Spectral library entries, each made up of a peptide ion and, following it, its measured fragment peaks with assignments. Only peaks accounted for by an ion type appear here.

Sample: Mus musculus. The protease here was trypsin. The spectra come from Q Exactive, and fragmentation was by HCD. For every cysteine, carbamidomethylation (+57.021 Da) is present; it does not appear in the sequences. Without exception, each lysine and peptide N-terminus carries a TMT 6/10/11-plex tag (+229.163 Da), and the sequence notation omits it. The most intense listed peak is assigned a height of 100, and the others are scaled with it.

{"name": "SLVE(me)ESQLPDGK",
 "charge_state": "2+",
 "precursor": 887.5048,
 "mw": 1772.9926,
 "masses": [230.171,289.208,317.203,376.276,402.292,412.277,430.287,433.298,501.361,529.356,548.325,645.377,672.414,758.463,773.461,801.456,870.484,973.553,988.552,998.542,1016.547,1129.628],
 "heights": [98,10,38,27,15,5,49,100,7,42,5,50,19,10,5,16,6,7,5,8,17,7],
 "ann": ["tag ion","a1","b1","y1","a2","b2-H2O","b2","y2","a3","b3","y3","y4","b4","y5","a5","b5","b6-H2O","y7","a7","b7-H2O","b7","b8"]}
Assignment confidence: highly likely

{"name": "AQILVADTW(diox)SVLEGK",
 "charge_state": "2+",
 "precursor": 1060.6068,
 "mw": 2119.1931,
 "masses": [101.071,214.155,230.171,242.150,273.213,301.208,376.276,401.271,429.267,433.298,514.356,542.351,544.324,562.341,627.440,655.435,675.425,726.508,754.503,774.494,825.541,861.526,940.568,1041.615,1051.599,1052.102,1062.568,1180.643,1259.685,1295.671,1328.705,1346.713,1348.696,1366.707,1427.778,1465.775,1578.854,1579.856],
 "heights": [1,2,76,2,18,44,14,15,100,53,29,65,3,21,8,66,19,4,27,4,10,6,14,1,1,2,6,9,1,5,1,2,1,10,2,4,3,3],
 "ann": ["imm Q","internal-QI-CO","tag ion","internal-QI","a1","b1","y1","a2","b2","y2","a3","b3","y3-H2O","y3","a4","b4","y4","a5","b5","y5","b6","y6","b7","b8","p-H2O 2+","p-H2O 2+ M+1","y7-NH3","y8","b9","y9","b10-H2O","b10","y10-H2O","y10","b11-H2O","y11","y12","y12 M+1"]}
Assignment confidence: highly likely